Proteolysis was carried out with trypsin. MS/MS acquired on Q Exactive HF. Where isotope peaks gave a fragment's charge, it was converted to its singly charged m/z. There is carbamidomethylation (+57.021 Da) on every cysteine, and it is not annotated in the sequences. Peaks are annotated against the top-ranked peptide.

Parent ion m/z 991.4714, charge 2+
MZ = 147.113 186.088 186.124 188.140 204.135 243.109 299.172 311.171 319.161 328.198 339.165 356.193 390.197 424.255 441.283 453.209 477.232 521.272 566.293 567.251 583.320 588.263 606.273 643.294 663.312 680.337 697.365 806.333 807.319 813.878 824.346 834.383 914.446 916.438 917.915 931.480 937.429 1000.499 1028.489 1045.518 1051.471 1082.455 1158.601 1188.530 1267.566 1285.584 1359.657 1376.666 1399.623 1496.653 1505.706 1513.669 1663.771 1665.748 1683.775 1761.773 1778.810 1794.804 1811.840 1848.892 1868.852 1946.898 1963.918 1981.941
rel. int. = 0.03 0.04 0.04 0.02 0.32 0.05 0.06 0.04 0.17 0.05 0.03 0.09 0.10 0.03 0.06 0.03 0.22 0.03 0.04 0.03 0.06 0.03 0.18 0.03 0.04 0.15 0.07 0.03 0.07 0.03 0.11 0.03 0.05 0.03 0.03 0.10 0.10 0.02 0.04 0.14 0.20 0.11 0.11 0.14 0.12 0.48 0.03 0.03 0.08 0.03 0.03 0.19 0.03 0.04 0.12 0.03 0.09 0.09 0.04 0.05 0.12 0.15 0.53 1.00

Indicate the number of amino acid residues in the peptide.
18 residues long.

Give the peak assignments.
147.11 -> y1 +K | 204.14 -> y2 +G | 319.16 -> y3 +D | 390.20 -> y4 +A | 477.23 -> y5 +S | 606.27 -> y6 +E | 824.35 -> y7 +W(diox) | 937.43 -> y8 +L | 1051.47 -> y9 +N | 1188.53 -> y10 +H | 1285.58 -> y11 +P | 643.29 -> y11^2 | 1399.62 -> y12 +N | 1513.67 -> y13 +N | 813.88 -> y14^2 +L | 1683.78 -> y15 +G | 1811.84 -> y16 +Q | 1868.85 -> y17 +G | 299.17 -> b3 +IGQ | 356.19 -> b4 +G | 583.32 -> b6 +LN | 697.37 -> b7 +N | 931.48 -> b9 +PH | 1045.52 -> b10 +N | 1158.60 -> b11 +L | 1376.67 -> b12 +W(diox) | 1505.71 -> b13 +E | 1663.77 -> b15 +SA | 1778.81 -> b16 +D | 186.12 -> y2-H2O | 588.26 -> y6-H2O | 806.33 -> y7-H2O | 807.32 -> y7-NH3 | 1267.57 -> y11-H2O | 1496.65 -> y13-NH3 | 1794.80 -> y16-NH3 | 339.17 -> b4-NH3 | 566.29 -> b6-NH3 | 680.34 -> b7-NH3 | 914.45 -> b9-NH3 | 1028.49 -> b10-NH3 | 1359.66 -> b12-NH3 | 1761.77 -> b16-NH3 | 328.20 -> a4 | 1981.94 -> p | 186.09 -> int. GQ | 243.11 -> int. GQG

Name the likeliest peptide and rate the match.
IGQGLNNPHNLW(diox)ESADGK (90%)

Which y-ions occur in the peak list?
y1, y2, y3, y4, y5, y6, y7, y8, y9, y10, y11, y12, y13, y14, y15, y16 and y17.

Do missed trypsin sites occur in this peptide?
None.

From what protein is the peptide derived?
YNCE-like beta-propeller domain-containing protein (NCAV_0415, A0A2K5APS5), residues 355 to 372.